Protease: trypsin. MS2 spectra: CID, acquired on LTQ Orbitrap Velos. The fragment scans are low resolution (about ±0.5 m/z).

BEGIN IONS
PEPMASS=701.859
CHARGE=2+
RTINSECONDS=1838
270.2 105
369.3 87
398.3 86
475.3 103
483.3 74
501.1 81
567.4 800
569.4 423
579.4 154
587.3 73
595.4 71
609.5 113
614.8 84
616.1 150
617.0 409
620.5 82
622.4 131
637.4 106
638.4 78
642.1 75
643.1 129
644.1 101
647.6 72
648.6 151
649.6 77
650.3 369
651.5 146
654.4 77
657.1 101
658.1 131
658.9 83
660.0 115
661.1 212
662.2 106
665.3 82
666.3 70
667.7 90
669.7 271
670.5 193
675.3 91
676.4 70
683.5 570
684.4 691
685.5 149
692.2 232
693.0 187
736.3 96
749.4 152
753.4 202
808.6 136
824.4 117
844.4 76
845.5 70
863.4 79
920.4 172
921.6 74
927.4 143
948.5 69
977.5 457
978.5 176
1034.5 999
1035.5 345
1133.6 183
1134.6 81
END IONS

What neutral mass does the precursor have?
Mass (neutral) 1401.703 Da, computed as (m/z − 1.00728) × 2.

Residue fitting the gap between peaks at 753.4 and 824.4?
A difference of 71.0 is observed; it matches alanine (A), residue mass 71.0.

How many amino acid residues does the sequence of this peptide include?
A total of 15 residues.

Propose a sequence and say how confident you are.
VGVIGGGNVAM(+15.99)DAAR - 98%

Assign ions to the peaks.
369.3	b4
398.3	a5
483.3	b6
579.4	y5
637.4	b8-17
650.3	y6
651.5	y6 isotope
654.4	b8
736.3	b9-17
749.4	y7
753.4	b9
824.4	b10
863.4	y8
920.4	y9
977.5	y10
978.5	y10 isotope
1034.5	y11
1035.5	y11 isotope